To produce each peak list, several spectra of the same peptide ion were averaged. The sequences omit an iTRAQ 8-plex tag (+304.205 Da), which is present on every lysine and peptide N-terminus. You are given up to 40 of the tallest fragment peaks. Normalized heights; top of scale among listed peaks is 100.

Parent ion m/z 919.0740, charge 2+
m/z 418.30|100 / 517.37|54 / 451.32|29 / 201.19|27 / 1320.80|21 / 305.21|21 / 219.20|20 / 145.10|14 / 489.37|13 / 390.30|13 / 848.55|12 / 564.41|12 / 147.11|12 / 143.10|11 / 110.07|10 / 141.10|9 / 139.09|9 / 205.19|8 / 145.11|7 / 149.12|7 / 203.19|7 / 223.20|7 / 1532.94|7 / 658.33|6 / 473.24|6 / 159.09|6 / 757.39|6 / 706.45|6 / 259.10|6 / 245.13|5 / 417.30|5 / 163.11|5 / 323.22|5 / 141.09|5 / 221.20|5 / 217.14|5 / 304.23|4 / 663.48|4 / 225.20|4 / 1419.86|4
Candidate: LVPFLDGQVIK
Assignment confidence: 99%
Modified residues: only the fixed ones; Molecular formula: C73[13C]14H145N19[15N]2O21; Intensity explained: 59%; Bond coverage: 6 of 10; Protein: Ribosome maturation factor RimM (rimM, P0A7X6); Species: Escherichia coli; Order not fixed by the main ion series: P3-D6, G7-Q8
Peak identities:
m/z 451.32: y(1)
m/z 564.41: y(2)
m/z 663.48: y(3)
m/z 848.55: y(5)
m/z 1320.80: y(9)
m/z 1419.86: y(10)
m/z 418.30: b(1)
m/z 517.37: b(2)
m/z 390.30: a(1)
m/z 489.37: a(2)
m/z 217.14: internal PF-CO
m/z 245.13: internal PF
m/z 473.24: internal PFLD
m/z 658.33: internal PFLDGQ
m/z 305.21: whole tag

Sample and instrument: The sample analysed here came from Escherichia coli. Fragmentation used: HCD.